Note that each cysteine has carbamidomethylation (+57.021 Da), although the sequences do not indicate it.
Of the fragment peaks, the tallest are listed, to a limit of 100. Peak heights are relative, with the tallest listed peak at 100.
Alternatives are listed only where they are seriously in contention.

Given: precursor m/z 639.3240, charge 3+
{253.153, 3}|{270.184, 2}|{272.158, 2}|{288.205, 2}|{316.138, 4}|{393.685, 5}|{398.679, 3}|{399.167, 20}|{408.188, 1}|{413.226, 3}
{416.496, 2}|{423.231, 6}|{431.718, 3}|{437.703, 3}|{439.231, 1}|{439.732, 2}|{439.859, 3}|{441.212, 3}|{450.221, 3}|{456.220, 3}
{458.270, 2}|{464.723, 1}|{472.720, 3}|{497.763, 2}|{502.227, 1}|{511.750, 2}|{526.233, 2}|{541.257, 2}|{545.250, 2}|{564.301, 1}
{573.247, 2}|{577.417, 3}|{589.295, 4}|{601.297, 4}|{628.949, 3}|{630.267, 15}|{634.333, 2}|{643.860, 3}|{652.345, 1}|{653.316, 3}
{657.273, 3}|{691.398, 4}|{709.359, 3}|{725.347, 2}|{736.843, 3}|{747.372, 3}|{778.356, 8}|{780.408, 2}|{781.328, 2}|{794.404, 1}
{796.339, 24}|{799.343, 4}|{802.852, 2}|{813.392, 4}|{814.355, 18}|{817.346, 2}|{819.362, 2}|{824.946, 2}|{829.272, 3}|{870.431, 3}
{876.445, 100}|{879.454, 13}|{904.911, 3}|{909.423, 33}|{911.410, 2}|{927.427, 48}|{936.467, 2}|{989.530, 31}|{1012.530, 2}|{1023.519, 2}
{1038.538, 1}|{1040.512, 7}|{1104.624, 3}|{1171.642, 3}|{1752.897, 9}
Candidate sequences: {"HNYSAGPSILPQEVFEK": "90%"}
Modified residues: none | Theoretical neutral mass: 1914.9476 Da | Error: +1.4 ppm | Explained intensity: 67% | Backbone bonds with an ion: 6 of 16 | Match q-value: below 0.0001 | Source protein: Phosphoserine aminotransferase (serC, A5FH28) | Observed mass: 1914.950 Da | Order not shown by the fragments: H1-A5, P7-S8, P11-V14, F15-K17
Interpreted peaks: 398.679 (b8-H2O(2+)) | 399.167 (b8-NH3(2+)) | 423.231 (y3) | 511.750 (b10-H2O(2+)) | 545.250 (a5) | 573.247 (b5) | 601.297 (PQEVF internal) | 630.267 (b6) | 643.860 (y11(2+)) | 747.372 (b14(2+)) | 796.339 (b8-H2O) | 814.355 (b8) | 876.445 (y7) | 909.423 (b9-H2O) | 927.427 (b9) | 989.530 (y8) | 1012.530 (a10) | 1040.512 (b10) | 1171.642 (y10-H2O)

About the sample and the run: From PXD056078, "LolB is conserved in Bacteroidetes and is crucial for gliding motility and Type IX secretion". Sample species: Flavobacterium johnsoniae. Proteolysis: trypsin. Tandem mass spectra were obtained on timsTOF Pro.